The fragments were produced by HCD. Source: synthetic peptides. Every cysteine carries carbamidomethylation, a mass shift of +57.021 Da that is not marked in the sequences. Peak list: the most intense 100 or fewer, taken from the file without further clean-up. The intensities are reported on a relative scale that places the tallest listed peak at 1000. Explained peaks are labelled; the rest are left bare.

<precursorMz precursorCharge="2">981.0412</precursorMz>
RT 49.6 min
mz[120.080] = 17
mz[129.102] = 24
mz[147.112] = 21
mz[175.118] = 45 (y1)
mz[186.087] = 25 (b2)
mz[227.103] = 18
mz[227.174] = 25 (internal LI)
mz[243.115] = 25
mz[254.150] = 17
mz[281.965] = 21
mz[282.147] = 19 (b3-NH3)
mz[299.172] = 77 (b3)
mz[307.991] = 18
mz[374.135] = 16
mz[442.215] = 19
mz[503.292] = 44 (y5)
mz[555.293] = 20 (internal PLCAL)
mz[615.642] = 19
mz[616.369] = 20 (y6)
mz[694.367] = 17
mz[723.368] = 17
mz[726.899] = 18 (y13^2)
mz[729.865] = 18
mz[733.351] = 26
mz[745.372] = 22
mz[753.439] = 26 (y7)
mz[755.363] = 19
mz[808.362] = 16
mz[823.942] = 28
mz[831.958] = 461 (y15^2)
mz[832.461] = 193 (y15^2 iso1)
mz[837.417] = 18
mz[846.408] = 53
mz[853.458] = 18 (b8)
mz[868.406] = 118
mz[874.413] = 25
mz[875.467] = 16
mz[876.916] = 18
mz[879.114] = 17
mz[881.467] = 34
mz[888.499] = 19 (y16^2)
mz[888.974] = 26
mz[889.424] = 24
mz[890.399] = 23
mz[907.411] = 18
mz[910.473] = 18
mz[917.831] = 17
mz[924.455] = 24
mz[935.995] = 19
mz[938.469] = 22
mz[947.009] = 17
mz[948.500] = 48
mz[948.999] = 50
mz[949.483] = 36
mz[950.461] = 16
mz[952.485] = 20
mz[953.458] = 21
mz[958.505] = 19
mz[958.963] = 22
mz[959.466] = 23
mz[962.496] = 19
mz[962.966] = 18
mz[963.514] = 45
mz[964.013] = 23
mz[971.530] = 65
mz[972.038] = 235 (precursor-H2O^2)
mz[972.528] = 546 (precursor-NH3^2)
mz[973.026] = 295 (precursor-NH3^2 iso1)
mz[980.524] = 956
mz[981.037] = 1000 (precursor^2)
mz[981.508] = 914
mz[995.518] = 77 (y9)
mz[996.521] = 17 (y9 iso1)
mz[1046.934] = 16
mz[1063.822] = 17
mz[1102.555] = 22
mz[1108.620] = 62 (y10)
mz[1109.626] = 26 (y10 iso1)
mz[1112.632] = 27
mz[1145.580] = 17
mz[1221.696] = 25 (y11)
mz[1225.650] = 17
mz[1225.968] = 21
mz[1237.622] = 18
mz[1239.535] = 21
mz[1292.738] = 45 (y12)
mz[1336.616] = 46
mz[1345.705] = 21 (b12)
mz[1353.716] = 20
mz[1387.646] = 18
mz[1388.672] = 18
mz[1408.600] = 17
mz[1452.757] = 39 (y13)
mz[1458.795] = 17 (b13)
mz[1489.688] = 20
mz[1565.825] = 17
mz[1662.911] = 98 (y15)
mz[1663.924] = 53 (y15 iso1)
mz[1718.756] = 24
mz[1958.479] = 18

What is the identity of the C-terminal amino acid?
Arginine [R].

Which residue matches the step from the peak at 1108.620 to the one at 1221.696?
A residue mass of 113.084, that of leucine or isoleucine (L/I), matches the observed gap of 113.076.

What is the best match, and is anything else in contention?
#1 QGIPLCALINQHLSGLAR, 0.99

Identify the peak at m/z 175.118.
Ion: y1. m/z: 175.118. Corresponds to the last residue (R), charge 1+.

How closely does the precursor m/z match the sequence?
That is an error of +0.1 ppm, since the calculated m/z is 981.0411.

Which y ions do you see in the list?
y1, y5, y6, y7, y9, y10, y11, y12, y13, y15 and y16.